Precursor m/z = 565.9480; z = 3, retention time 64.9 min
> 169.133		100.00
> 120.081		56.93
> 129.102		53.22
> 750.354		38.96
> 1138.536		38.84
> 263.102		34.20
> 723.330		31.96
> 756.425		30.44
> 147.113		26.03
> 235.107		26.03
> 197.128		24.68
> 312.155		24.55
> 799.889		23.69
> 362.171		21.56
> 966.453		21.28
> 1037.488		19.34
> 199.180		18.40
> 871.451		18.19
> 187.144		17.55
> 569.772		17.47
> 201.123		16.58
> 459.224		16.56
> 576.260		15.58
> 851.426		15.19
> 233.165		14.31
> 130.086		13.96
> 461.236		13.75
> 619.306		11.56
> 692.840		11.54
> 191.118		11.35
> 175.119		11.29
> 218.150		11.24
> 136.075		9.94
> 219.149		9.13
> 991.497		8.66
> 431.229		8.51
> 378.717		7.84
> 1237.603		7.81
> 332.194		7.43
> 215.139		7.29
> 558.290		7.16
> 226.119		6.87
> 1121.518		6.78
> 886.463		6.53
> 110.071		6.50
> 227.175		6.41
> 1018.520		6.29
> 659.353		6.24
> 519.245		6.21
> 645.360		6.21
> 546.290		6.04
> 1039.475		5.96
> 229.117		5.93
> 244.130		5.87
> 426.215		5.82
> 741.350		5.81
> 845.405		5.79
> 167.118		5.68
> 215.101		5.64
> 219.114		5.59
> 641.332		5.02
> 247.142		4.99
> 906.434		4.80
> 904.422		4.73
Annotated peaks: 147.113 -> y1+ +K, 218.150 -> y2+ +A, 332.194 -> y3+ +N, 461.236 -> y4+ +E, 576.260 -> y5+ +D, 723.330 -> y6+ +F, 362.171 -> y6++, 851.426 -> y7+ +K, 426.215 -> y7++, 966.453 -> y8+ +D, 1037.488 -> y9+ +A, 519.245 -> y9++, 1138.536 -> y10+ +T, 569.772 -> y10++, 1237.603 -> y11+ +V, 619.306 -> y11++, 692.840 -> y12++ +F, 750.354 -> y13++ +D, 799.889 -> y14++ +V, 197.128 -> b2+ +PV, 312.155 -> b3+ +D, 459.224 -> b4+ +F, 558.290 -> b5+ +V, 845.405 -> b8+ +TAD, 129.102 -> y1-H2O+, 130.086 -> y1-NH3+, 201.123 -> y2-NH3+, 1121.518 -> y10-NH3+, 741.350 -> y13-H2O++, 641.332 -> b6-H2O+, 169.133 -> a2+, 431.229 -> a4+, 215.101 -> int. VD, 219.149 -> int. FV-CO, 235.107 -> int. DF-CO, 244.130 -> int. DK, 247.142 -> int. FV, 263.102 -> int. DF, 120.081 -> F immonium
Best match: PVDFVTADKFDENAK (confidence 0.99)
Elemental formula: C76H114N18O26; Calculated mass: 1694.8152 Da; Intensity explained: 76%; Backbone bonds with an ion: 14 of 14; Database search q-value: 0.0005; Order not shown by the fragments: none

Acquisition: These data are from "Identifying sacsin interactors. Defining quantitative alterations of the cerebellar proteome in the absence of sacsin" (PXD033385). Organisms in this study: Homo sapiens and Mus musculus. Recorded for this sample: strain: C57BL/6; material: cerebellum; genotype: Sacs knockout; extract: whole tissue lysate (8 M urea); method: Orbitrap Exploris 480. Proteolysis was carried out with trypsin. Method used for fragmentation: HCD.